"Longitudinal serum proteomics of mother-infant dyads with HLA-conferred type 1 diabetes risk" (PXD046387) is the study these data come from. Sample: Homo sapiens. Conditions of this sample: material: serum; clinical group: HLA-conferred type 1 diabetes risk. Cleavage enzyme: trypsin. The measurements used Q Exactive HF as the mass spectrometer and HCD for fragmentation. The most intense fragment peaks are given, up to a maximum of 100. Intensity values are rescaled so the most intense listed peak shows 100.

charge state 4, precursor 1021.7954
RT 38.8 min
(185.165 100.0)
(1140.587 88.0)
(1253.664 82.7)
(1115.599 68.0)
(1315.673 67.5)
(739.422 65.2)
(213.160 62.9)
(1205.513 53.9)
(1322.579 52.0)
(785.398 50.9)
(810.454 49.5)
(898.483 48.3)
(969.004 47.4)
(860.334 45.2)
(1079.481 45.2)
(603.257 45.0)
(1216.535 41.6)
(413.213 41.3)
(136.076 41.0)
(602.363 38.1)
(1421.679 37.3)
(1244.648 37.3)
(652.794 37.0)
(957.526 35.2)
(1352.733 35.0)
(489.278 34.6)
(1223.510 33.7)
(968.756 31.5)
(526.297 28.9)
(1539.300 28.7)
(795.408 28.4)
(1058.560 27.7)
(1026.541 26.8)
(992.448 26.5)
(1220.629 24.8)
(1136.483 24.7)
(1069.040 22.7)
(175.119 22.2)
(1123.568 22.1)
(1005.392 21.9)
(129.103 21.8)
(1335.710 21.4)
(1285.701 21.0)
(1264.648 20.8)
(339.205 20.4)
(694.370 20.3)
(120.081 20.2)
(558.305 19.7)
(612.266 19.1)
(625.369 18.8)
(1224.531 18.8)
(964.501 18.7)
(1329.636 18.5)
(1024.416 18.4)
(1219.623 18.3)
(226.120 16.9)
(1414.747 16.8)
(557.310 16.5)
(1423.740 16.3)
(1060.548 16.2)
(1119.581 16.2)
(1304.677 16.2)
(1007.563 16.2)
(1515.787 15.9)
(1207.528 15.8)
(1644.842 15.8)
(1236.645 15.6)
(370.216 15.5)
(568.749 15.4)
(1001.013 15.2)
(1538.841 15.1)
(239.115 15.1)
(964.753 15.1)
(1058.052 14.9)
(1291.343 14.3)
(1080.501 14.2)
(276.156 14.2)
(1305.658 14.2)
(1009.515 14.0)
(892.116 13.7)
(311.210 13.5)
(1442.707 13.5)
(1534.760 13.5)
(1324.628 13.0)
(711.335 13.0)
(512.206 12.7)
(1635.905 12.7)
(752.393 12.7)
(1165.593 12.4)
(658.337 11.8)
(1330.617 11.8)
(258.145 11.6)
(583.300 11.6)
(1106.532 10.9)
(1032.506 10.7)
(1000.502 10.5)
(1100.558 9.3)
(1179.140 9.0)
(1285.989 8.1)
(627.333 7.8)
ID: VLPAGLFAHTPC(+57.02)LVGLSLTHNQLETVAEGTFAHLSNLR (99%)
Modified residues: carbamidomethylation on C12
Formula: C183H291N51O53S
Theoretical neutral mass: 4083.1364 Da
Bonds covered: 21 of 37
Species: Homo sapiens
Observed mass: 4083.152 Da
Residues whose order the peaks leave open: V1-L2, P3-T10, P11-C12, L13-V14, G15-L16, S17-L18, N21-L23, S35-L37
Interpreted peaks: 185.165 -> a2 | 1115.599 -> y10 | 1315.673 -> y12 | 739.422 -> y6 | 213.160 -> b2 | 810.454 -> y7 | 969.004 -> y36++++ 13C | 602.363 -> y5 | 1244.648 -> y11 | 957.526 -> y8 | 489.278 -> y4 | 968.756 -> y36++++ | 1539.300 -> y28++ | 1058.560 -> y9 | 1026.541 -> y28+++ | 1069.040 -> y19++ | 175.119 -> y1 | 1335.710 -> b25++ | 1264.648 -> b12 | 339.205 -> int(LPAG) | 120.081 -> imm. F | 558.305 -> y10++ | 1219.623 -> y22++ | 226.120 -> int(PAG) | 1414.747 -> y13 | 557.310 -> int(PAGLFA) | 1060.548 -> y19-NH3++ | 1119.581 -> y20++ | 1304.677 -> y24++ | 1007.563 -> b10 | 1515.787 -> y14 | 1644.842 -> y15 | 370.216 -> y6++ | 1001.013 -> y18++ 13C | 1291.343 -> y36+++ | 1009.515 -> b29+++ | 658.337 -> y12++ | 258.145 -> int(GLS) | 1000.502 -> y18++